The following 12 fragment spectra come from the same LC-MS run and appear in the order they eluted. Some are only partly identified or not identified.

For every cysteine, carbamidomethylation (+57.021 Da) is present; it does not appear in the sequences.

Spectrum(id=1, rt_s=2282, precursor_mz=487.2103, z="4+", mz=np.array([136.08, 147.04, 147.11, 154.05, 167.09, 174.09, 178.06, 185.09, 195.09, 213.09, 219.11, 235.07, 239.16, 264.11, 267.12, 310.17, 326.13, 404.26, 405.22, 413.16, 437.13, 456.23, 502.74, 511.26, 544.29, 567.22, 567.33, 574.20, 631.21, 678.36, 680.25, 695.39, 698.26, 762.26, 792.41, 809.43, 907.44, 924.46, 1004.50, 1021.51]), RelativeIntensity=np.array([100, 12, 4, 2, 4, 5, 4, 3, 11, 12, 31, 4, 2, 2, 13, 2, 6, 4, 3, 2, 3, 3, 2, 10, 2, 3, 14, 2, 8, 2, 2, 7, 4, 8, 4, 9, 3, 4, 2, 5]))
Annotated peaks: [(136.08, "Y immonium"), (147.11, "y1"), (167.09, "int(GH-CO)"), (185.09, "int(DP-CO)"), (195.09, "int(GH)"), (213.09, "int(DP)"), (235.07, "int(SM[Oxidation])"), (267.12, "a2"), (326.13, "int(MGH)"), (404.26, "y3"), (405.22, "y6++"), (413.16, "int(MGHS)"), (437.13, "int(SM[Oxidation]SD)"), (502.74, "y8-NH3++"), (511.26, "y8++"), (567.33, "y4"), (678.36, "y5-NH3"), (695.39, "y5"), (792.41, "y6-NH3"), (809.43, "y6"), (924.46, "y7"), (1021.51, "y8")]
Candidate sequences:
1) YMGHSM[Oxidation]SDPDNQYRTK: 60%
2) YM[Oxidation]GHSMSDPDNQYRTK: 30%
Neutral mass: 1944.812 Da

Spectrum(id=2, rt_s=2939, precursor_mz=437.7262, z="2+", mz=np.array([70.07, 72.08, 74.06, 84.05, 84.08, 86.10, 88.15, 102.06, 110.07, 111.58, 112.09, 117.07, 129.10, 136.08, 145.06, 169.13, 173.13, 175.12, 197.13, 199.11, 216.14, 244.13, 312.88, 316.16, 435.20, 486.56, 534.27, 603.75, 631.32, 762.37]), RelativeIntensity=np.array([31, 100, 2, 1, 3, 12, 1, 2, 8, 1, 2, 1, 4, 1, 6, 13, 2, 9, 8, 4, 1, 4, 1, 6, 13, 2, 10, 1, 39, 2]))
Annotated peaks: [(70.07, "P immonium"), (72.08, "V immonium"), (84.05, "E-H2O immonium"), (102.06, "E immonium"), (112.09, "R-NH3 immonium"), (117.07, "a2"), (145.06, "b2"), (169.13, "int(VP-CO)"), (175.12, "y1"), (197.13, "int(VP)"), (216.14, "a3"), (244.13, "b3"), (316.16, "y5++"), (435.20, "y3"), (534.27, "y4"), (631.32, "y5")]
Candidate sequences:
1) SGVPVMER: 99%
Modifications: none
Calculated monoisotopic mass: 873.4378 Da
Neutral mass: 873.438 Da

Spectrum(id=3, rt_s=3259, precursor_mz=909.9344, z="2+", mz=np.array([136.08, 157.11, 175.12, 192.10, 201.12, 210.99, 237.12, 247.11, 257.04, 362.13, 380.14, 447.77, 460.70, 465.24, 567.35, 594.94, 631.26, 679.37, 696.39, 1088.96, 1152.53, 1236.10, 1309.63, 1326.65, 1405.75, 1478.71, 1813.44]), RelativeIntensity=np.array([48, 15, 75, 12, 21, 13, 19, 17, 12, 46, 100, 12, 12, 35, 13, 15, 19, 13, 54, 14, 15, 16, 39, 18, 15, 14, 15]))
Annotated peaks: [(136.08, "Y immonium"), (157.11, "y1-H2O"), (175.12, "y1"), (237.12, "a2"), (247.11, "b2-H2O"), (362.13, "b3-H2O"), (380.14, "b3"), (567.35, "y4"), (631.26, "int(PETSTD)"), (696.39, "y5"), (1309.63, "y11-NH3"), (1326.65, "y11")]
Candidate sequences:
1) YTDIPETSTDEVHRR: 90%
Modifications: none
Calculated monoisotopic mass: 1817.8544 Da
Neutral mass: 1817.854 Da

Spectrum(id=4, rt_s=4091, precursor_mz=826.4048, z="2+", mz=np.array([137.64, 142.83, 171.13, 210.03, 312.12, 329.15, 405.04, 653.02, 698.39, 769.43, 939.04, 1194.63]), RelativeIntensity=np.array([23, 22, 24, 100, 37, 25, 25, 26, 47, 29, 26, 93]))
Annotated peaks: [(312.12, "b3-H2O"), (329.15, "int(AQE)"), (698.39, "y7"), (769.43, "y8"), (1194.63, "y12")]
Candidate sequences:
1) [Acetyl]-ADTQPAQEAPAAGVQR: 60%
Neutral mass: 1650.795 Da

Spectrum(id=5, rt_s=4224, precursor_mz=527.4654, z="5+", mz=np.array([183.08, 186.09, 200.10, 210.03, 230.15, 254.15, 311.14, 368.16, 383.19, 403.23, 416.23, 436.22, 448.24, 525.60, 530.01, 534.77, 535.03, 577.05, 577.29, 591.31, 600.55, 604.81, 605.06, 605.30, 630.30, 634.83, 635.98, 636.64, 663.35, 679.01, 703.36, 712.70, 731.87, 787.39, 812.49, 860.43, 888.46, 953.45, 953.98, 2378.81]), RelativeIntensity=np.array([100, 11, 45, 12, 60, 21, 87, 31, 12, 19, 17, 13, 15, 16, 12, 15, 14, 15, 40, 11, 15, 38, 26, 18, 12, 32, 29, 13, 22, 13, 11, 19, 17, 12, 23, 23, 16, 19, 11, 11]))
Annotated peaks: [(183.08, "b2-H2O"), (186.09, "int(QG)"), (200.10, "int(AQ)"), (230.15, "int(TK)"), (311.14, "b3-H2O"), (368.16, "b4-H2O"), (403.23, "y3"), (416.23, "int(TKW)"), (436.22, "y7-NH3++"), (577.29, "b10-H2O++"), (591.31, "y9++"), (634.83, "y10++"), (635.98, "y15+++"), (663.35, "y5"), (703.36, "y11++"), (731.87, "y12++"), (787.39, "y13-NH3++"), (860.43, "y14++"), (888.46, "y7"), (953.45, "y15++")]
Candidate sequences:
1) EAQGITKWEQGHSHRPQPYVER: 90%
Modifications: none
Calculated monoisotopic mass: 2632.2895 Da
Neutral mass: 2632.291 Da

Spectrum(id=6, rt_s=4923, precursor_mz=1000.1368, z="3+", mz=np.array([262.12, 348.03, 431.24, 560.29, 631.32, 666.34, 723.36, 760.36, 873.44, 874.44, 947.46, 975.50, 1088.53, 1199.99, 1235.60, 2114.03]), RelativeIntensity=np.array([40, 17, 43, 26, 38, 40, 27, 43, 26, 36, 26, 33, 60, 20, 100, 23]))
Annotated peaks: [(262.12, "b3"), (431.24, "y3"), (560.29, "y4"), (631.32, "y5"), (666.34, "b7"), (723.36, "b8"), (760.36, "y6"), (873.44, "y7"), (947.46, "b10"), (1088.53, "y9"), (1235.60, "y10")]
Candidate sequences:
1) GFGLGPHGHSPQHDTTHFNTLEAEQQR: 90%
Modifications: none
Calculated monoisotopic mass: 2997.3866 Da
Neutral mass: 2997.389 Da

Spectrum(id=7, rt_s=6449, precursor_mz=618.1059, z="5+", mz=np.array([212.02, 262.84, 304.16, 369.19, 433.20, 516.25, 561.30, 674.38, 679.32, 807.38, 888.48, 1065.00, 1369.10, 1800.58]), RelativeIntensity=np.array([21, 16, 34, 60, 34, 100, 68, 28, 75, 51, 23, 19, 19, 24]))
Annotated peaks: [(304.16, "y2"), (369.19, "b3"), (433.20, "y3"), (516.25, "b4"), (561.30, "y4"), (674.38, "y5"), (679.32, "b5"), (807.38, "b6"), (888.48, "y7")]
Candidate sequences:
1) RPDFYQVGQHVDKSPEEWDVIKEER: 90%
Modifications: none
Calculated monoisotopic mass: 3085.4894 Da
Neutral mass: 3085.493 Da

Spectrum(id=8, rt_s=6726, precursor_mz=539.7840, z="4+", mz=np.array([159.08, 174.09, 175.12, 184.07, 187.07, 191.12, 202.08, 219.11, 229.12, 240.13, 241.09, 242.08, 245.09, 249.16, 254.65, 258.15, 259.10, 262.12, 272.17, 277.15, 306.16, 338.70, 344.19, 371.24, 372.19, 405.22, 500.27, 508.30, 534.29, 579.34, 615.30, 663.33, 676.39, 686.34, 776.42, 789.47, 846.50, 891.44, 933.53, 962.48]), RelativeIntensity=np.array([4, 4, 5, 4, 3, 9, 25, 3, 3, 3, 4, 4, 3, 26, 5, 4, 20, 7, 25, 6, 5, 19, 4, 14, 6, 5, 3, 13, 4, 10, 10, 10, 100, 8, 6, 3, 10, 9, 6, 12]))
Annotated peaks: [(159.08, "int(DA-CO)"), (174.09, "int(NS-CO)"), (175.12, "y1"), (184.07, "int(NS-H2O)"), (187.07, "int(DA)"), (191.12, "int(AF-CO)"), (202.08, "int(NS)"), (219.11, "int(AF)"), (229.12, "int(LD)"), (240.13, "int(KE-H2O)"), (241.09, "int(NSG-H2O)"), (249.16, "a2"), (254.65, "y4++"), (258.15, "int(KE)"), (259.10, "int(NSG)"), (262.12, "int(FN)"), (272.17, "y2"), (277.15, "b2"), (306.16, "int(PAH)"), (338.70, "y6++"), (371.24, "y3"), (372.19, "int(NSGL)"), (500.27, "int(LKEE)"), (508.30, "y4"), (534.29, "b4"), (579.34, "y5"), (663.33, "b5"), (676.39, "y6"), (776.42, "b6"), (789.47, "y7"), (846.50, "y8"), (891.44, "b7"), (933.53, "y9"), (962.48, "b8")]
Candidate sequences:
1) YLKEELDAFNSGLPAHVPR: 99%
Modifications: none
Calculated monoisotopic mass: 2155.1062 Da
Neutral mass: 2155.107 Da

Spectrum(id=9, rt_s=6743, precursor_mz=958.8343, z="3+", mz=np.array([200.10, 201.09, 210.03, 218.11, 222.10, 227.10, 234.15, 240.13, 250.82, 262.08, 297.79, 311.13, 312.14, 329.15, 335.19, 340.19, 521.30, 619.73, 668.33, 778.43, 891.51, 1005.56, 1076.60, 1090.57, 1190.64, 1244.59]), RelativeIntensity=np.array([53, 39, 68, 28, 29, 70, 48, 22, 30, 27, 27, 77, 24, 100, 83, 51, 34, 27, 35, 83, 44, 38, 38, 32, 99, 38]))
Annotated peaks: [(200.10, "int(AQ)"), (201.09, "b2"), (227.10, "int(PE)"), (234.15, "y2"), (311.13, "b3-H2O"), (329.15, "b3"), (335.19, "y3"), (340.19, "int(PEL)"), (521.30, "y5"), (668.33, "b6"), (778.43, "y8"), (891.51, "y9"), (1005.56, "y10"), (1076.60, "y11"), (1190.64, "y12")]
Candidate sequences:
1) EAQPELFKGLAENEKNANIGSLSVTSK: 90%
Modifications: none
Calculated monoisotopic mass: 2873.4771 Da
Neutral mass: 2873.481 Da

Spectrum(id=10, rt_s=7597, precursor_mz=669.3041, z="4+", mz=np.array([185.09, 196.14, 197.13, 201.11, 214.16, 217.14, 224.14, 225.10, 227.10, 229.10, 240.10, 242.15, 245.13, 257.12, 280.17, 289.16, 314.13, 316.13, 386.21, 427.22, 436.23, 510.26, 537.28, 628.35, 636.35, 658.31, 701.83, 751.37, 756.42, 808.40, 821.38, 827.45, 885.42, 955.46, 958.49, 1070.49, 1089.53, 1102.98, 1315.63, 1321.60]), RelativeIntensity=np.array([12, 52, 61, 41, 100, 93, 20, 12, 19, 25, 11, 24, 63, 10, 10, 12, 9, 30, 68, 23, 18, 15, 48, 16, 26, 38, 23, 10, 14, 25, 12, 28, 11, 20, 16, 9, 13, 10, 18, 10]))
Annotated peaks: [(214.16, "a2"), (224.14, "b2-H2O"), (242.15, "b2"), (289.16, "y2"), (316.13, "int(PMS)"), (436.23, "y3"), (537.28, "y4"), (636.35, "y5"), (751.37, "y6"), (808.40, "y7"), (955.46, "y8"), (1070.49, "y9"), (1102.98, "y18++"), (1321.60, "y11")]
Candidate sequences:
1) QIPMSMWVDHQHNDFGDVTFNR: 99%
Modifications: none
Calculated monoisotopic mass: 2673.1853 Da
Neutral mass: 2673.187 Da
Probable co-eluting peptide: MIMPSLETLQQSPEMMAQNKPGGR [z=4] - b2 245.13, y4 386.21, y6 628.35, y8 827.45, y9 958.49, y10 1089.53, y12 1315.63

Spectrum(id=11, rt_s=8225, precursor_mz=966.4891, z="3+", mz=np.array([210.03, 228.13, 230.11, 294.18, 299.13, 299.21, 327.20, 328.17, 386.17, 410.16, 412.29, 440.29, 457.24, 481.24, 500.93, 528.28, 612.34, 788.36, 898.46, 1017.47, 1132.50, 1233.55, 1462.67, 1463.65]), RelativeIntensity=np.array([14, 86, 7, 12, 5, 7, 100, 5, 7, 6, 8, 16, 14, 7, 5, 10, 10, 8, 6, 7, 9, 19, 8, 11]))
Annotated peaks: [(228.13, "b2"), (230.11, "int(TQ)"), (294.18, "y2"), (299.21, "a3"), (327.20, "b3"), (328.17, "int(PMV)"), (386.17, "int(PSNS)"), (412.29, "a4"), (440.29, "b4"), (457.24, "y3"), (528.28, "y4"), (612.34, "int(PSNSLL)"), (788.36, "y6"), (1017.47, "y8"), (1132.50, "y9"), (1233.55, "y10"), (1462.67, "y12")]
Candidate sequences:
1) LNVIPSNSLLGPMVTQTDTQEMAYFK: 90%
Modifications: none
Calculated monoisotopic mass: 2896.4351 Da
Neutral mass: 2896.445 Da

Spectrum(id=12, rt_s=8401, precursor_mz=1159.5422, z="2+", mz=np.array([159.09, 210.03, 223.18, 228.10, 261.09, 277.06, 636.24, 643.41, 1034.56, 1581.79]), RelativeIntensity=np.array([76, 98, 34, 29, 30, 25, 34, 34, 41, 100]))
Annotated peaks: [(159.09, "W immonium"), (636.24, "b5"), (1034.56, "y8"), (1581.79, "y13")]
Candidate sequences:
1) DGWNYTPSFDTPQWSYLLK: 60%
Neutral mass: 2317.070 Da

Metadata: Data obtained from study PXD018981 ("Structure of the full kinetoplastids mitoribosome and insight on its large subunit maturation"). Species in the dataset: Leishmania tarentolae and Trypanosoma cruzi cruzi. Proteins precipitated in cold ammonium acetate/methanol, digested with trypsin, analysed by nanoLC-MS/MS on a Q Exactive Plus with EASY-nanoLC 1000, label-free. The protein sample was treated with trypsin for digestion.